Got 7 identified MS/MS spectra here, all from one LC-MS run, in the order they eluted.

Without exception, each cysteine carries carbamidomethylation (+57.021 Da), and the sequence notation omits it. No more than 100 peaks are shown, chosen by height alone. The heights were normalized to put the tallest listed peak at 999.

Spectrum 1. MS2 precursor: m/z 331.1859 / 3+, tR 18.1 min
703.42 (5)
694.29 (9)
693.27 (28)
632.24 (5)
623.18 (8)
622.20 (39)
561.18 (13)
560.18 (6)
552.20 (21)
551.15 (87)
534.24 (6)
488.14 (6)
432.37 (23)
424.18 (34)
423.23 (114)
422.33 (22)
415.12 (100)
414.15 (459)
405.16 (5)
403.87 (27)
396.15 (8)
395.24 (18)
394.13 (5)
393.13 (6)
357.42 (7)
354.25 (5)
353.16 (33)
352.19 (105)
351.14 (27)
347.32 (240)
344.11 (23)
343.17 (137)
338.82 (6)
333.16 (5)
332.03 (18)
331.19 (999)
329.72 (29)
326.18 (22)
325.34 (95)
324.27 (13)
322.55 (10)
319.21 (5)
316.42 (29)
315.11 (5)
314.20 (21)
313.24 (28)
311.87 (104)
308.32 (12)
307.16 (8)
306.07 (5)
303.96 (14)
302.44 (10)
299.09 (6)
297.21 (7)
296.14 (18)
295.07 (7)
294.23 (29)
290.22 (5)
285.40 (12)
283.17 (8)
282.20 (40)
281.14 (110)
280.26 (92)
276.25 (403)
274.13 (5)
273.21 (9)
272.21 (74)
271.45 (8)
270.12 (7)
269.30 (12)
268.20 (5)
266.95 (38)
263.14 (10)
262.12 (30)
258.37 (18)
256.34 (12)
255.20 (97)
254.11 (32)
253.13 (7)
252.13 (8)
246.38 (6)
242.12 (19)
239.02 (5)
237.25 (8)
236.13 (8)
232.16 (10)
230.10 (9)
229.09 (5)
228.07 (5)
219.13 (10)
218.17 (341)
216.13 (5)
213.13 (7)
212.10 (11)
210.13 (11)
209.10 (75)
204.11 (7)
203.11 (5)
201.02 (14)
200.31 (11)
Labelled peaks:
| m/z | ion |
|---|---|
| 272.21 | y2 +PR |
| 343.17 | y3 +A |
| 414.15 | y4 +A |
| 551.15 | y5 +H |
| 276.25 | y5++ |
| 622.20 | y6 +A |
| 311.87 | y6++ |
| 693.27 | y7 +A |
| 347.32 | y7++ |
| 423.23 | b5-H2O or y9-H2O++ |
| 415.12 | y4 isotope |
| 552.20 | y5 isotope |
| 623.18 | y6 isotope |
| 694.29 | y7 isotope |
Sequence: QGLAAHAAPR - 0.99
Modifications: none
Bond coverage: 6 of 9
From protein: Acetyl-coenzyme A synthetase (acsA, P39062)
Location: 525-534
Stretches of unproven order: Q1-L3, P9-R10

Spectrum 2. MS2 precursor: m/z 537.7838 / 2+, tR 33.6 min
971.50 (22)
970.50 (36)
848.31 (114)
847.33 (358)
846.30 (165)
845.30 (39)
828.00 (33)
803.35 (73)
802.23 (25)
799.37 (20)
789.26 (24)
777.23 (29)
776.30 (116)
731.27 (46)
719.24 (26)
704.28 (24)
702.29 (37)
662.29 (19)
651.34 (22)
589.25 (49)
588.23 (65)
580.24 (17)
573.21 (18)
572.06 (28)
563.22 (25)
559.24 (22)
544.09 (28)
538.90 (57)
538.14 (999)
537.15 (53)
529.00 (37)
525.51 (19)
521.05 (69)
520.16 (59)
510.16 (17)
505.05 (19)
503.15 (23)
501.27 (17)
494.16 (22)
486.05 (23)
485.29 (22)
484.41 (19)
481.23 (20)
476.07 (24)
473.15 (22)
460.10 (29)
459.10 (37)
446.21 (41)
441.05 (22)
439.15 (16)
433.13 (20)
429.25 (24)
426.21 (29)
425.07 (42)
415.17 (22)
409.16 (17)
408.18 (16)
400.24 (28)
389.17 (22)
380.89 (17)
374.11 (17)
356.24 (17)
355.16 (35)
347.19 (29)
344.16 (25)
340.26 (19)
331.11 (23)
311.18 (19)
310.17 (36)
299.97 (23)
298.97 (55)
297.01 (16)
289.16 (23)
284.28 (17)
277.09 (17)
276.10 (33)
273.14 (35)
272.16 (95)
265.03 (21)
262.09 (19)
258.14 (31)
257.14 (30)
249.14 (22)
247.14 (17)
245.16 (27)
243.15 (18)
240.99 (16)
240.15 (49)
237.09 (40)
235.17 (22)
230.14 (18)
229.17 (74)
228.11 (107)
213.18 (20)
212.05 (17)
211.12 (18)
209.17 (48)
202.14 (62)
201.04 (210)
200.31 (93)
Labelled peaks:
| m/z | ion |
|---|---|
| 276.10 | y2 +EK |
| 389.17 | y3 +I |
| 446.21 | y4 +G |
| 559.24 | y5 +L |
| 719.24 | y6 +C |
| 776.30 | y7 +G |
| 847.33 | y8 +A |
| 228.11 | b2 +NI |
| 298.97 | b3 +A |
| 799.37 | b8 |
| 702.29 | y6-NH3 |
| 211.12 | b2-NH3 |
| 777.23 | y7 isotope |
| 848.31 | y8 isotope |
Sequence: NIAGCLGIEK - 0.99
Modifications: only the fixed ones
Bond coverage: 7 of 9
From protein: Uncharacterized protein YwlB (ywlB, P39152)
Location: 46-55
Stretches of unproven order: N1-I2, E9-K10

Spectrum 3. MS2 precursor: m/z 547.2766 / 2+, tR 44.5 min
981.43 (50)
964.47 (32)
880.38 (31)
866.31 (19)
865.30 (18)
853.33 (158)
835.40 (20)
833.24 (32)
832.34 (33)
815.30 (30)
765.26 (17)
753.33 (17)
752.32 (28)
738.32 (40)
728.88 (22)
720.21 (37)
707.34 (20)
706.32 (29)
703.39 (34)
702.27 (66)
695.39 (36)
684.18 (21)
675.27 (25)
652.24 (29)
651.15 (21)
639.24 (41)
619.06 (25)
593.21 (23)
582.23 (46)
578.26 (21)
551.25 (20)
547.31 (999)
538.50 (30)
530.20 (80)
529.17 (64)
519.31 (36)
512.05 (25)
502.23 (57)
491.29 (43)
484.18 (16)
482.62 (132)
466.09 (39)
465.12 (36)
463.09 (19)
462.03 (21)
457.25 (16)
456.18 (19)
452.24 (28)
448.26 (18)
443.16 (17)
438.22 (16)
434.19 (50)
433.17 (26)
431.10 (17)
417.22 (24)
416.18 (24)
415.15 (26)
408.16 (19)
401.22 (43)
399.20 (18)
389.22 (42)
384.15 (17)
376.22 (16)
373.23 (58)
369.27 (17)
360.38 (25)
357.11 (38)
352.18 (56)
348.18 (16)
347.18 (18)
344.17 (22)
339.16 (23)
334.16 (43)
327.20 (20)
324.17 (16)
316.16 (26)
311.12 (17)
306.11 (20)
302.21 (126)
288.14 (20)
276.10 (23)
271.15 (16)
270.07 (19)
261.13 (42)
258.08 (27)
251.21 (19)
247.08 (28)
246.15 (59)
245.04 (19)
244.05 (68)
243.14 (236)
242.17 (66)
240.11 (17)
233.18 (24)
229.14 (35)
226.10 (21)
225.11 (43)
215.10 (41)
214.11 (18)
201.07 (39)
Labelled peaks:
| m/z | ion |
|---|---|
| 261.13 | y2 +EL |
| 334.16 | b3 +VM(+15.99)S |
| 433.17 | b4 +V |
| 720.21 | b7 +GET |
| 243.14 | y2-H2O |
| 229.14 | b2-H2O |
| 316.16 | b3-H2O |
| 415.15 | b4-H2O |
| 702.27 | b7-H2O |
| 815.30 | b8-H2O |
| 306.11 | a3 |
| 538.50 | p-H2O++ |
| 703.39 | b7-H2O isotope |
Sequence: VM(+15.99)SVGETIEL - 0.99
Modifications: oxidation on M2
Bond coverage: 4 of 9
From protein: UPF0173 metal-dependent hydrolase YtkL (ytkL, Q795U4)
Location: 218-227
Stretches of unproven order: V1-S3, G5-T7, E9-L10

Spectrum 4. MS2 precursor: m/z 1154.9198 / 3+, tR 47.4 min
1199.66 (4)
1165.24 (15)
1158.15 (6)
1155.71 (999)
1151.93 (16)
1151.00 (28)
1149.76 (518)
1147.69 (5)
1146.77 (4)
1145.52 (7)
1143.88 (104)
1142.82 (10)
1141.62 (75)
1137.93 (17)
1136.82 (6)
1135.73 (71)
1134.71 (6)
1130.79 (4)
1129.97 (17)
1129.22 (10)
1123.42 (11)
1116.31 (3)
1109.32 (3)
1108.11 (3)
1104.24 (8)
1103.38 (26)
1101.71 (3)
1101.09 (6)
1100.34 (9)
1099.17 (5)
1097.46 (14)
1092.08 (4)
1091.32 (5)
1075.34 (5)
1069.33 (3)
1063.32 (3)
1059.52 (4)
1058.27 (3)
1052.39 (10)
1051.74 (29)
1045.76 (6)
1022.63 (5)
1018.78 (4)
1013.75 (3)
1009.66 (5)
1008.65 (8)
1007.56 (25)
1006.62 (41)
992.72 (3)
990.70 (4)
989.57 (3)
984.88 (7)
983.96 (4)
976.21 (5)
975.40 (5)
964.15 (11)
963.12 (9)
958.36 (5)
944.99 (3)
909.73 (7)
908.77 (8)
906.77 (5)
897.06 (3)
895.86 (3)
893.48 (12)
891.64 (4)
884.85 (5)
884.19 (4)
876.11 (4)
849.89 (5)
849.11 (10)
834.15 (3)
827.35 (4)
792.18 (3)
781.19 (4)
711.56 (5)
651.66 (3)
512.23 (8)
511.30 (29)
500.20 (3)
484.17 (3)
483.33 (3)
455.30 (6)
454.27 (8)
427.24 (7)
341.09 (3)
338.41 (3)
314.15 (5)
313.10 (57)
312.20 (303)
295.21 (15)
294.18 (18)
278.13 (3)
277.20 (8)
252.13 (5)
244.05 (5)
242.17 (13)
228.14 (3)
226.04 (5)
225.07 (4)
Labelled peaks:
| m/z | ion |
|---|---|
| 312.20 | y2 +HR |
| 242.17 | b2 +IQ |
| 511.30 | b4 +LR |
| 1006.62 | b9 |
| 1135.73 | b10 +E |
| 294.18 | y2-H2O |
| 512.23 | b4 isotope |
| 1007.56 | b9 isotope |
| 1136.82 | b10 isotope |
Sequence: IQLRPVAIDEERFENRPMMYIALSYDHR - 0.90
Modifications: none
Bond coverage: 5 of 27
From protein: Dihydrolipoyllysine-residue succinyltransferase component of 2-oxoglutarate dehydrogenase complex (odhB, P16263)
Location: 362-389
Stretches of unproven order: I1-Q2, L3-R4, P5-D9, E11-D26, H27-R28

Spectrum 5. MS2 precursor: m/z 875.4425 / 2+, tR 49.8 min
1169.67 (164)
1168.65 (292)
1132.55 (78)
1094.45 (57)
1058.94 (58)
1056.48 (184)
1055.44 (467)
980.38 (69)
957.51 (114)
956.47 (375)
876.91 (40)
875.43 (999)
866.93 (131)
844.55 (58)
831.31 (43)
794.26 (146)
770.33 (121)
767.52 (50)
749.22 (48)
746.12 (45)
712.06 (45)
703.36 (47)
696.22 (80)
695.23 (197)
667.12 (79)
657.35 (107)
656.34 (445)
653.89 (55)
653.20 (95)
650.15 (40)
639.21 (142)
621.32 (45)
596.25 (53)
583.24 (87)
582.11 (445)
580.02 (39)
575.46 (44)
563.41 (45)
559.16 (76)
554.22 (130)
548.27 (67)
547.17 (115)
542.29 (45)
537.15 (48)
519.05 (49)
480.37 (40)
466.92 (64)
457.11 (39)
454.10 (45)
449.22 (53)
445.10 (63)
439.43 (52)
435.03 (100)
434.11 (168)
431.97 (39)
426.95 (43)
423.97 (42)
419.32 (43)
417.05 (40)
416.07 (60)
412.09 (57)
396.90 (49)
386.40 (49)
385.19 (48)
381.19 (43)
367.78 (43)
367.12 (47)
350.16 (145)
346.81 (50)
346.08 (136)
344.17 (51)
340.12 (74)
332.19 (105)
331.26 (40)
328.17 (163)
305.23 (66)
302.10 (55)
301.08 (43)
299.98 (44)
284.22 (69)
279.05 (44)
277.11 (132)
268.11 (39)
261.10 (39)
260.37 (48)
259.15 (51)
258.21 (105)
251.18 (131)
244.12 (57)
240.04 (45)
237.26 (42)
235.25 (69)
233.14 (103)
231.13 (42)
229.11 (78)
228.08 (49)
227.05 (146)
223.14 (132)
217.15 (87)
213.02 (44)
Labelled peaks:
| m/z | ion |
|---|---|
| 559.16 | y4 |
| 656.34 | y5 +P |
| 770.33 | y6 +N |
| 956.47 | y7 +W |
| 1055.44 | y8 +V |
| 1168.65 | y9 +I |
| 767.52 | y12++ +EVH |
| 217.15 | b2 +DT |
| 346.08 | b3 +E |
| 445.10 | b4 +V |
| 582.11 | b5 +H |
| 695.23 | b6 +I |
| 794.26 | b7 +V |
| 980.38 | b8 +W |
| 1094.45 | b9 +N |
| 328.17 | b3-H2O |
| 554.22 | a5 |
| 583.24 | b5 isotope |
| 657.35 | y5 isotope |
| 696.22 | b6 isotope |
| 957.51 | y7 isotope |
| 1056.48 | y8 isotope |
| 1169.67 | y9 isotope |
Sequence: DTEVHIVWNPPWTR - 0.99
Modifications: none
Bond coverage: 9 of 13
From protein: Fe-S protein maturation auxiliary factor YitW (yitW, P70949)
Location: 75-88
Stretches of unproven order: D1-T2, P11-R14

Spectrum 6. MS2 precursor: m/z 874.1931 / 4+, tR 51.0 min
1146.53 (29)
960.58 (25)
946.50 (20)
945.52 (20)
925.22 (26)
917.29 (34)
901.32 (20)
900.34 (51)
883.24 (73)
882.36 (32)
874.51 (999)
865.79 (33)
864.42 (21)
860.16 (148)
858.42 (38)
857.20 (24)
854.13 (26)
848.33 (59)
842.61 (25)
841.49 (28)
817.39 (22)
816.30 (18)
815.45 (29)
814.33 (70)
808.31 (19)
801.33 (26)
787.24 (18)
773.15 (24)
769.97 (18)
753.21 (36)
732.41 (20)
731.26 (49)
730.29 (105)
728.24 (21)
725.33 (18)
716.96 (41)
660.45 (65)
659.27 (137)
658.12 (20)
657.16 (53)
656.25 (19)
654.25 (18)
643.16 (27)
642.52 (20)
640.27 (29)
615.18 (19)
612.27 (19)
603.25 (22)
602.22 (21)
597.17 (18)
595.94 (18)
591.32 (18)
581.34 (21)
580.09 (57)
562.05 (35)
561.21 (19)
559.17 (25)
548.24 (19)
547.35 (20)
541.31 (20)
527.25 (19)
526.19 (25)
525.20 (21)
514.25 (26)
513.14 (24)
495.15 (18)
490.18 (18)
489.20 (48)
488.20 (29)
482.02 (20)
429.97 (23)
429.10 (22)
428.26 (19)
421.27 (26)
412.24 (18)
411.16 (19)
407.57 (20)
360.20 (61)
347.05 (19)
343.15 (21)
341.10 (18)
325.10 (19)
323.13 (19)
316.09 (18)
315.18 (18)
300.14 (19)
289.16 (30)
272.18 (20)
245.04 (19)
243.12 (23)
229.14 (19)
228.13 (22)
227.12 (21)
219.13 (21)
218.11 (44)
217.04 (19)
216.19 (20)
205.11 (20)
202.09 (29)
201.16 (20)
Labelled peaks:
| m/z | ion |
|---|---|
| 218.11 | y2 +AK |
| 289.16 | y3 +A |
| 360.20 | y4 +A |
| 489.20 | y5 +E |
| 602.22 | y6 +I |
| 659.27 | y7 +G |
| 730.29 | y8 +A |
| 858.42 | y9 +Q |
| 945.52 | y10 +S |
| 1146.53 | y13 +GGS |
| 882.36 | y18++ |
| 657.16 | b6 |
| 325.10 | b3-H2O |
| 526.19 | b5-H2O |
| 640.27 | b6-NH3 |
| 900.34 | b8-NH3 |
| 490.18 | y5 isotope |
| 658.12 | b6 isotope |
| 660.45 | y7 isotope |
| 731.26 | y8 isotope |
| 901.32 | b8-NH3 isotope |
Sequence: VENSNLLFPPQQEPHPPIYFGGSSQAGIEAAAK - 0.99
Modifications: none
Bond coverage: 12 of 32
From protein: Alkanesulfonate monooxygenase (ssuD, P40402)
Location: 155-187
Stretches of unproven order: V1-L6, L7-H15, P16-F20, G21-S23, A32-K33

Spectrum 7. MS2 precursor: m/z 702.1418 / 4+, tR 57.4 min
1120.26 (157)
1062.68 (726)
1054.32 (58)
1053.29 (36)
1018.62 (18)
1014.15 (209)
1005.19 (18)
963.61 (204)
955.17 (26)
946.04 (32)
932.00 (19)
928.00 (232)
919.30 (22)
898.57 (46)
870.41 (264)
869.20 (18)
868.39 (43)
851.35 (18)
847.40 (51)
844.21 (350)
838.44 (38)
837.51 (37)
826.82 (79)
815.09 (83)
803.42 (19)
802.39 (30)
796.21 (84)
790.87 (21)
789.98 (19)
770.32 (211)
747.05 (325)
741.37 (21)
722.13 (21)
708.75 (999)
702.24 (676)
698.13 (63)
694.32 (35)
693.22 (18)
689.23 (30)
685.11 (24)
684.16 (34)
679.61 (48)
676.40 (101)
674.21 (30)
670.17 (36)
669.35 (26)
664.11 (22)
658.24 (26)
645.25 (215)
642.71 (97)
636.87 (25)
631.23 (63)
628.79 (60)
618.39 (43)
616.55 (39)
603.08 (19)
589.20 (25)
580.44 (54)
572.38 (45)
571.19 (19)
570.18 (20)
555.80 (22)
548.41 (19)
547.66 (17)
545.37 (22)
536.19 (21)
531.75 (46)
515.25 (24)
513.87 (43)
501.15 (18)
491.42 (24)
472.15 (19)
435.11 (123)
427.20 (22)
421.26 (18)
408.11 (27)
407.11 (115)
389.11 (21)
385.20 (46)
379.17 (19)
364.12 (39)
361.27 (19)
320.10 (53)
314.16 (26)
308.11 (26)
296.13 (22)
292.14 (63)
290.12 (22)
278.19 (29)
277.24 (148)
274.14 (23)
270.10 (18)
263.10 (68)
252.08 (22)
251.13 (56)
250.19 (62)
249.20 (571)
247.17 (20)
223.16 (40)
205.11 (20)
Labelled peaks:
| m/z | ion |
|---|---|
| 545.37 | y4 |
| 435.11 | y7++ +PIL |
| 645.25 | y11++ |
| 770.32 | y13++ +HI |
| 870.41 | y15++ +SL |
| 928.00 | y16++ +D |
| 642.71 | y17+++ +A |
| 676.40 | y18+++ +T |
| 708.75 | y19+++ +P |
| 747.05 | y20+++ +D |
| 796.21 | y21+++ +F |
| 815.09 | y22+++ +G |
| 844.21 | y23+++ +S |
| 277.24 | b2 +LY |
| 364.12 | b3 +S |
| 249.20 | a2 |
Sequence: LYSGFDPTADSLHIGHLLPILTLRR - 0.99
Modifications: none
Bond coverage: 13 of 24
From protein: Tyrosine--tRNA ligase 1 (tyrS1, P22326)
Location: 34-58
Stretches of unproven order: L1-Y2, S11-L12, H13-I14, G15-L18, P19-L21, T22-R25

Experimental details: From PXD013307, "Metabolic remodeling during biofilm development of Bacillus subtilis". Species: Bacillus subtilis subsp. subtilis NCIB 3610 = ATCC 6051 = DSM 10. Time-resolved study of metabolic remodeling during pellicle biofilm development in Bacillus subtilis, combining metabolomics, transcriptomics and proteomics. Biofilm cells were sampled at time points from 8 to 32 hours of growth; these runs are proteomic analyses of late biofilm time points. Sample conditions: strain: NCIB 3610; material: pellicle biofilm cells; time: 28 h. Protease used: trypsin. Fragmentation: HCD. MS2 resolution: low (0.5 m/z tolerance).